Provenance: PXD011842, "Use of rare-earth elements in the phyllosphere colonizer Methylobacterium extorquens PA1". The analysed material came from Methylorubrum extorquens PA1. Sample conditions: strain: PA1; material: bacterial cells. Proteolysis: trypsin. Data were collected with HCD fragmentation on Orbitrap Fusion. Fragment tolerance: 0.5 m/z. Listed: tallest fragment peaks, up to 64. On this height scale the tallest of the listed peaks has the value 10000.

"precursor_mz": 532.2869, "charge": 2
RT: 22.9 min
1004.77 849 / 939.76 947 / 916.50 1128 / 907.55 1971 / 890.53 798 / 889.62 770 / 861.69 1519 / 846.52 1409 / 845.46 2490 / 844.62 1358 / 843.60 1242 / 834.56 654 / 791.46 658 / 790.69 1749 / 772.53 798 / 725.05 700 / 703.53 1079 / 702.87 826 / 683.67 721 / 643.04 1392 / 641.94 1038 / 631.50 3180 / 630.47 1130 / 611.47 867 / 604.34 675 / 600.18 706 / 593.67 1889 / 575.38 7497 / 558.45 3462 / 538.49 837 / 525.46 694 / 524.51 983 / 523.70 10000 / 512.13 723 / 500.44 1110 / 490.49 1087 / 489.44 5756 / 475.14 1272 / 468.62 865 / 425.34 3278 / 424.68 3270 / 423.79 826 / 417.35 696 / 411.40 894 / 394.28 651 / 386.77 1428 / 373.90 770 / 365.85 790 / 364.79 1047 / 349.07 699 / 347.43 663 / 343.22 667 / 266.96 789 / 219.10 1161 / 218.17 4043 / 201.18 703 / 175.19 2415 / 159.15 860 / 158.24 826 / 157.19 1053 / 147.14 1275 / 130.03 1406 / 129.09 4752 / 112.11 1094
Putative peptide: RFGVDQSVR [firm, 99%]
Mass error: +2.1 ppm; Matched intensity: 37%; Bonds covered: 5 of 8; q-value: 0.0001; Precursor neutral mass: 1062.559 Da; Order taken from the database: F2-G3, Q6-V8
Fragment assignments:
- a1+, 129.09
- y1-H2O+, 157.19
- y1+, 175.19
- y4+, 489.44
- y4+ iso1, 490.49
- parent-H2O++, 523.70
- b5+, 575.38
- y5+, 604.34
- y6+, 703.53
- b7-H2O+, 772.53
- y8-NH3+, 890.53
- y8+, 907.55